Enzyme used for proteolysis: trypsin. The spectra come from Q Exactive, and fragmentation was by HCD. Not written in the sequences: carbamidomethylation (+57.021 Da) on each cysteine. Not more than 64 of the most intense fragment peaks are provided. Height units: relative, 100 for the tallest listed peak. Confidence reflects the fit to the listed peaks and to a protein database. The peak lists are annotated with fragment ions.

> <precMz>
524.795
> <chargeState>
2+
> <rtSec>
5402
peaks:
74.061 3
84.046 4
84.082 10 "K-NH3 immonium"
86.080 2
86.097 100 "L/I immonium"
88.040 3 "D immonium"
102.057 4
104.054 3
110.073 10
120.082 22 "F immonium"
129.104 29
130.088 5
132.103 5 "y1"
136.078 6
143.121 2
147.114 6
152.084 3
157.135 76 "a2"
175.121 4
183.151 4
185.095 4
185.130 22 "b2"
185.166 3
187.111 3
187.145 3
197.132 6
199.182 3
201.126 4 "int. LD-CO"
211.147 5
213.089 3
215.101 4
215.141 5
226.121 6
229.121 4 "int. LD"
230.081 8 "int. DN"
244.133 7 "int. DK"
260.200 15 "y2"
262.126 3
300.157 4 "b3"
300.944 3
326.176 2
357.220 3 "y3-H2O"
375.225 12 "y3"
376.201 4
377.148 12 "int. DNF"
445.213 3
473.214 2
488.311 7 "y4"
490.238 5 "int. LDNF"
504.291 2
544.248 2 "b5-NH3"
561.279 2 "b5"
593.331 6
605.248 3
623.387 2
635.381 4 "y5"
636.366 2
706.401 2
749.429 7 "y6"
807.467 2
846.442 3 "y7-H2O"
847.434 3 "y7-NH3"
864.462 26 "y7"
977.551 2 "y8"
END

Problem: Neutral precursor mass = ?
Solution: 1047.575 Da = 2 × (m/z − 1.00728).

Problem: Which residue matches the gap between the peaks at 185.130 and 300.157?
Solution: The observed gap, 115.027, agrees with the residue mass of aspartate (D), 115.027.

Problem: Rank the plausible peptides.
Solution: ALDNFLDKL (very high)

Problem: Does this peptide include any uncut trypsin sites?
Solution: 1 (after K8).

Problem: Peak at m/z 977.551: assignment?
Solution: mz=977.551; ion=y8; description=the last 8 residues (LDNFLDKL), charge 1+